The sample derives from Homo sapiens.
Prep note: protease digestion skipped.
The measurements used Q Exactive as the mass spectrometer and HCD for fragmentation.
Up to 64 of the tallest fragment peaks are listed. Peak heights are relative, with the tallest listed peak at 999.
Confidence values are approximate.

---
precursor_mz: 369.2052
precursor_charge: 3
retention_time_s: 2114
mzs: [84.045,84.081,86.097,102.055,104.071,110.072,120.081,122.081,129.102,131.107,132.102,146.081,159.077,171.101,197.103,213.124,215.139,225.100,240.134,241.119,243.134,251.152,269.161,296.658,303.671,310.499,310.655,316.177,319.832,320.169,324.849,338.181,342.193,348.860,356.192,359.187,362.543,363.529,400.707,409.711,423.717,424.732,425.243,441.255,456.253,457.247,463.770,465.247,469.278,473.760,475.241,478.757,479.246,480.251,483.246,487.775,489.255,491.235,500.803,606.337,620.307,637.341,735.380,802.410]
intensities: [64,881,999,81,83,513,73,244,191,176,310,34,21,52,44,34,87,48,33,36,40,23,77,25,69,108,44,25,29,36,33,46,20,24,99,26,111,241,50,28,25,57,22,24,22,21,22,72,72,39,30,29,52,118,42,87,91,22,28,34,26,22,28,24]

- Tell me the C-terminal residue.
  L/I = leucine or isoleucine.

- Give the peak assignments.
  imm. E-H2O 84.045; imm. K-NH3 84.081; imm. L/I 86.097; imm. E 102.055; imm. H 110.072; y1 132.102; internal-SH-CO 197.103; internal-EL-CO 215.139; internal-SH 225.100; b2-H2O 240.134; b2-NH3 241.119; internal-EL 243.134; y2-H2O 251.152; y2 269.161; y5++ 303.671; b5-NH3++ 310.655; y3-H2O 338.181; y3 356.192; y6-H2O++ 359.187; precursor-NH3+++ 363.529; y7++ 424.732; y4 469.278; internal-HLSH 475.241; b8-H2O++ 478.757; b8-NH3++ 479.246; y8-H2O++ 480.251; b4-NH3 483.246; y8++ 489.255; y5 606.337; b5-NH3 620.307; y6 735.380

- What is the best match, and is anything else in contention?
  1) KELEHLSHI [99%]

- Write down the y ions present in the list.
  y1, y2, y3, y4, y5, y6, y7 and y8.